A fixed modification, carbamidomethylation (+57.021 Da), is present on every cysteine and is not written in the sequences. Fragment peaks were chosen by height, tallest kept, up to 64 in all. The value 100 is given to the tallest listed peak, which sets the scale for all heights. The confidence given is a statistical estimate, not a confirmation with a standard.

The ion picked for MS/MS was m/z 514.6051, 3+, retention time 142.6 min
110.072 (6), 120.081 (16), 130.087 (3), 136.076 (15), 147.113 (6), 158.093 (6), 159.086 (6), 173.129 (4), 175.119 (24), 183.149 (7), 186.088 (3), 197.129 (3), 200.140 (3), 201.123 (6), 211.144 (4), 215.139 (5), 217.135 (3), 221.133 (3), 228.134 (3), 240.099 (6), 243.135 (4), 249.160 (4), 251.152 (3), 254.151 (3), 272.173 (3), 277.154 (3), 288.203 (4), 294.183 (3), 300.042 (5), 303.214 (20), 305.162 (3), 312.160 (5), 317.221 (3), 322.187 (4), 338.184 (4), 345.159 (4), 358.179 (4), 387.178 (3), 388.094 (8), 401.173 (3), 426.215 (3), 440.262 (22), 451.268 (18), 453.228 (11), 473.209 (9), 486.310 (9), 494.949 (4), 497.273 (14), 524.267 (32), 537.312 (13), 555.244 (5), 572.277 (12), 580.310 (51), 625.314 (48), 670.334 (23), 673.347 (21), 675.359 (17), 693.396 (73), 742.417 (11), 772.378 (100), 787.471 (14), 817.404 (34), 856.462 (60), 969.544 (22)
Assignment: NAATSQLYIELYR, firm, 99%
Modifications: none | Formula: C69H108N18O22 | Calculated mass: 1540.7886 Da | Precursor error: +3.2 ppm | Intensity explained: 33% | Backbone bonds with an ion: 8 of 12
Labelled peaks: y5 (693.396); y6 (856.462); y4 (580.310); y1 (175.119); y7 (969.544); y3 (451.268); immonium Y (136.076); b3-NH3 (240.099); a2 (158.093); y2 (338.184); b2 (186.088)

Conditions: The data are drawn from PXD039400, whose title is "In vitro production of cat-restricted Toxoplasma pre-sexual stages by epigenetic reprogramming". The study covers Homo sapiens and Toxoplasma gondii RH. Conditions of this sample: strain: RH AP2XII-1 mAID / AP2XI-2 mAID; material: infected human foreskin fibroblast cells; genotype: AP2XII-1 and AP2XI-2 conditional double knockdown (auxin-inducible degron); treatment: indole-3-acetic acid (AP2 depletion); time: 48 h; medium: DMEM with 10% fetal bovine serum. The proteins underwent trypsin digestion. Data were collected on Q Exactive HF.